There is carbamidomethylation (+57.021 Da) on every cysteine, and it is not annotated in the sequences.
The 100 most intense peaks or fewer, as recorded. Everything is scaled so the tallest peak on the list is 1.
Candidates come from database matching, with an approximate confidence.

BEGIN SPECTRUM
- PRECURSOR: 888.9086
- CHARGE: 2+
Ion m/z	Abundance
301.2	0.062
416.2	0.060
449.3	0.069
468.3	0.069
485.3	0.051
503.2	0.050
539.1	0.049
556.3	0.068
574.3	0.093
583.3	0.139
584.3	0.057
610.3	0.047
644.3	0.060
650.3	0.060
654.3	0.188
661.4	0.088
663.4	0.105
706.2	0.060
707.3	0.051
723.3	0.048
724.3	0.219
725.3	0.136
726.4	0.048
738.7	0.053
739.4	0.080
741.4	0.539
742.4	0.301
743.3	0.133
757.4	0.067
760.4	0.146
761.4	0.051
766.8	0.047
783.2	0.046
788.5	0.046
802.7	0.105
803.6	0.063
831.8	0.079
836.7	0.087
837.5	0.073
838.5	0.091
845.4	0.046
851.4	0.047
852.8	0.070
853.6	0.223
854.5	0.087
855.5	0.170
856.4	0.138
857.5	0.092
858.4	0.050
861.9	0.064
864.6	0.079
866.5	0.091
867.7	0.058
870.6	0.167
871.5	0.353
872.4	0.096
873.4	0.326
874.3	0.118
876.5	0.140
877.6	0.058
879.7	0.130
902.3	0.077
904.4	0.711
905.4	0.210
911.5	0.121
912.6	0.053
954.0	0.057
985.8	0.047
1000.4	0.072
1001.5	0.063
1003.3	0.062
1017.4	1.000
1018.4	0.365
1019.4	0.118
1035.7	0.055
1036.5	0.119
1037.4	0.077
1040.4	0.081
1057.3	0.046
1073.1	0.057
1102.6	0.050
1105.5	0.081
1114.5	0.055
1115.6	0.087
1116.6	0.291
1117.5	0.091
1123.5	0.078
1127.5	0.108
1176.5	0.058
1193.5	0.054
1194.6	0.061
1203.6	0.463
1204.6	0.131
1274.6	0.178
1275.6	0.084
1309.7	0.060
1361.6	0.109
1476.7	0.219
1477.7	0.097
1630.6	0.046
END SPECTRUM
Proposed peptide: NWDSASVIYSADTYGK
Chance of being right: 99%
Calculated monoisotopic mass: 1775.8002 Da
From protein: G-protein coupled receptors family 3 profile domain-containing protein (A0A8W8K829)
Species: Magallana gigas
Observed mass: 1775.803 Da
Peak assignments: y4 at 468.3, y5 at 583.3, y6 at 654.3, y7 at 741.4, y8 at 904.4, y9 at 1017.4, y10 at 1116.6, y11 at 1203.6, y12 at 1274.6, y13 at 1361.6, y14 at 1476.7, b2 at 301.2, b3 at 416.2, b4 at 503.2, b5 at 574.3, b6 at 661.4, b7 at 760.4, b8 at 873.4, b9 at 1036.5, b10 at 1123.5, b11 at 1194.6, b12 at 1309.7, b15 at 1630.6, y7-18 at 723.3, y7-17 at 724.3, y9-17 at 1000.4, b4-18 at 485.3, b5-18 at 556.3, b6-17 at 644.3, b10-18 at 1105.5, b11-18 at 1176.5, a8 at 845.4, parent-18^2 at 879.7, y5 13C at 584.3, y7 13C at 742.4, b7 13C at 761.4, b8 13C at 874.3, y8 13C at 905.4, y9 13C at 1018.4, b9 13C at 1037.4, y10 13C at 1117.5, y11 13C at 1204.6, y12 13C at 1275.6, y14 13C at 1477.7

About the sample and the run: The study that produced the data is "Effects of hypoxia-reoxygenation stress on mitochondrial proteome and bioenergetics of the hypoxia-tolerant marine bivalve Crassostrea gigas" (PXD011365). The sample was sourced from Magallana gigas. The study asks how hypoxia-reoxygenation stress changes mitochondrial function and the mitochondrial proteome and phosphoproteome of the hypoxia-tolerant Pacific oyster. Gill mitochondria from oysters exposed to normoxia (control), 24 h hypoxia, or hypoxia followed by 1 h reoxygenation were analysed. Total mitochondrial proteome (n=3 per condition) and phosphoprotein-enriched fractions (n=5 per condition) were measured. Sample conditions: material: gill mitochondria; extract: phosphoprotein-enriched mitochondrial proteins. Digestion enzyme: trypsin. The fragment scans are low resolution (about ±0.5 m/z).